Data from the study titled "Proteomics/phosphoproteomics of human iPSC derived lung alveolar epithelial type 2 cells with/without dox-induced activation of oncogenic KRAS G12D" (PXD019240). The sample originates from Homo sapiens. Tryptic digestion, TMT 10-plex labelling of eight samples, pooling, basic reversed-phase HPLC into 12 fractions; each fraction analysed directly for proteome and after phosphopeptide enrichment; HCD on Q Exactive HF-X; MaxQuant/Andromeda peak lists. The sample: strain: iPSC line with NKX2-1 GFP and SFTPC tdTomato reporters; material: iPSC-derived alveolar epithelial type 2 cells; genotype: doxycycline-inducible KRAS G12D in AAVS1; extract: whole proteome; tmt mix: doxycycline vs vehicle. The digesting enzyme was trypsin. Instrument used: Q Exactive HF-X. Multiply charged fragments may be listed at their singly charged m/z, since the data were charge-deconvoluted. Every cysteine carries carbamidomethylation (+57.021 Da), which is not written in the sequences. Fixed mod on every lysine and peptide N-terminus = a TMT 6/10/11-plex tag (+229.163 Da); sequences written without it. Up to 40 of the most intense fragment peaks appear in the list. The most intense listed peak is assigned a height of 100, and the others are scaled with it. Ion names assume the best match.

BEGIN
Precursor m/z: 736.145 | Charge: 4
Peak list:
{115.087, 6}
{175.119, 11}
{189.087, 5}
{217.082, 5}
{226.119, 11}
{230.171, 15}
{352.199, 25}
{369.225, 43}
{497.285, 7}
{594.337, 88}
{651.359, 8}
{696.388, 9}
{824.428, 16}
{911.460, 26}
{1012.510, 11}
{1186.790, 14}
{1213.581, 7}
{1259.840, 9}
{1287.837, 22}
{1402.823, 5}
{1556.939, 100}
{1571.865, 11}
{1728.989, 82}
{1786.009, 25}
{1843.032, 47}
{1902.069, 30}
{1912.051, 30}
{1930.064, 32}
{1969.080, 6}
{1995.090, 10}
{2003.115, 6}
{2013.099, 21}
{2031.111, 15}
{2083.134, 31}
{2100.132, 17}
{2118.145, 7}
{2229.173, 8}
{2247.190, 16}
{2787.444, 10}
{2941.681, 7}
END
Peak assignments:
175.119,y1
189.087,int(ST)
217.082,int(SE)
226.119,int(PQ)
230.171,whole tag
352.199,y3-NH3
369.225,y3
497.285,y4
594.337,y5
824.428,y7
911.460,y8
1012.510,y9
1186.790,b4
1213.581,y12
1259.840,a5
1287.837,b5
1556.939,b8
1728.989,b10
1786.009,b11
1843.032,b12
1902.069,a13
1912.051,b13-H2O
1930.064,b13
2003.115,a14
2013.099,b14-H2O
2031.111,b14
2100.132,b15-H2O
2118.145,b15
2229.173,b16-H2O
2247.190,b16
Candidate: NKQKTPGN(+0.98)GDGGSTSETPQPPR - 0.95
Modifications: deamidation on N8
Elemental formula: C115[13C]12H208N33[15N]3O43
Share of listed intensity explained: 88%
Bonds covered: 14 of 21
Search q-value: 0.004
Protein match: Mortality factor 4-like protein 1 (MORF4L1, Q9UBU8)
Observed mass: 2940.551 Da
Order not shown by the fragments: N1-K4, P6-N8, G9-D10